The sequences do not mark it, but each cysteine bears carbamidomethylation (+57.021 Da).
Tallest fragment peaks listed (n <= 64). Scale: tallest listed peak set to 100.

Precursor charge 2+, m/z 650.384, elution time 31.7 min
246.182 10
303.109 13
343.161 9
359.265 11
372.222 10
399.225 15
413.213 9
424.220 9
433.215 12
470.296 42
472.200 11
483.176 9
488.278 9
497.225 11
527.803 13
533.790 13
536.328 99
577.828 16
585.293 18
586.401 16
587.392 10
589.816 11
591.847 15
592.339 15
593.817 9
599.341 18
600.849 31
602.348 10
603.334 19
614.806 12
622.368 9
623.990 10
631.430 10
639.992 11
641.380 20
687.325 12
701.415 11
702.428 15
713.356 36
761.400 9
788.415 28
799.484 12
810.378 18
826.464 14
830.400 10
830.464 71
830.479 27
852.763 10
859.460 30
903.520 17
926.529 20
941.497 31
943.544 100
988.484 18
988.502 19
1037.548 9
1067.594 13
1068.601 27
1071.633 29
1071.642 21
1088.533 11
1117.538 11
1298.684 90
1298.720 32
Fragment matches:
246.182,y2 +VK
359.265,y3 +L
586.401,y5 +NL
701.415,y6 +D
830.464,y7 +E
943.544,y8 +I
1071.642,y9 +K
536.328,y9 2+
600.849,y10 2+ +E
470.296,b4
599.341,b5 +E
941.497,b8 +DNL
527.803,b9 2+ +L
926.529,y8-NH3
591.847,y10-H2O 2+
592.339,y10-NH3 2+
1037.548,b9-NH3
641.380,prec-H2O 2+
343.161,int. DNL
Interpretation: VEKIEDNLLVK - 0.99
Mods: none
Monoisotopic mass: 1298.7446 Da
Backbone bonds with an ion: 8 of 10
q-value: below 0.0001
Protein: Lysine--tRNA ligase (lysS, A0A3M7L707)
Species: Chryseobacterium nematophagum
Order not shown by the fragments: N7-L8, V10-K11

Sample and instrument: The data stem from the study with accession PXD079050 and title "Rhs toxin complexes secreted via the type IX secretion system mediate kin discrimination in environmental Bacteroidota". organism=Chryseobacterium nematophagum. Enzyme: trypsin. The instrument used was timsTOF HT.